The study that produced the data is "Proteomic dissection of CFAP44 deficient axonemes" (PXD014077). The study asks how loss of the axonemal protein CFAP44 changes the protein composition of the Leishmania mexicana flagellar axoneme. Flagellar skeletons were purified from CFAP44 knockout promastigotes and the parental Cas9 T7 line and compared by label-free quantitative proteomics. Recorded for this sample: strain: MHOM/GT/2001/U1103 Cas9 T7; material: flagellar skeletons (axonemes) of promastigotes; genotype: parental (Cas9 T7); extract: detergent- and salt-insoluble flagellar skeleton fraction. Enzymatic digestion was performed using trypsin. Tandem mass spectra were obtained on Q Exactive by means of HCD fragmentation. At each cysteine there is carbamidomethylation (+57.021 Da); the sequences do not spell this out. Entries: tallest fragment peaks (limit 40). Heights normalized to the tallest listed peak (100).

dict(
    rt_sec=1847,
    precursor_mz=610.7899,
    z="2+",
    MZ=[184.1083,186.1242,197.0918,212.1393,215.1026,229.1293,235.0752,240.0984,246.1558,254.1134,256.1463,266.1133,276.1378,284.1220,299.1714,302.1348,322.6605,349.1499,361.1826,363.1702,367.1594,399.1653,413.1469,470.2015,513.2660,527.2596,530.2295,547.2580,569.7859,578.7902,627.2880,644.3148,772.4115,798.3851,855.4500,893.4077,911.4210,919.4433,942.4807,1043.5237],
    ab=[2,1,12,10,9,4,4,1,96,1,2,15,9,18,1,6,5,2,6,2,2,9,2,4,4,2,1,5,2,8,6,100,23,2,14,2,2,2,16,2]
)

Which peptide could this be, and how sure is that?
{"[Acetyl]-ATSM[Oxidation]KPWDAR": "99%"}

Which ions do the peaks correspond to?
{"b2-H2O+": 197.0918, "b2+": 215.1026, "y2-NH3+": 229.1293, "SM[Oxidation] internal": 235.0752, "y2+": 246.1558, "M[Oxidation]K internal": 276.1378, "b3-H2O+": 284.1220, "b3+": 302.1348, "y5++": 322.6605, "y3+": 361.1826, "SM[Oxidation]K internal": 363.1702, "PWD internal": 399.1653, "PWDA internal": 470.2015, "b5-CH4SO+": 513.2660, "KPWD internal": 527.2596, "y4-NH3+": 530.2295, "y4+": 547.2580, "prec-CH4SO++": 578.7902, "y5-NH3+": 627.2880, "y5+": 644.3148, "y6+": 772.4115, "y7-CH4SO+": 855.4500, "b8-CH4SO+": 911.4210, "y7+": 919.4433, "y8-CH4SO+": 942.4807, "y9-CH4SO+": 1043.5237}

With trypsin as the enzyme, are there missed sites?
No site was missed.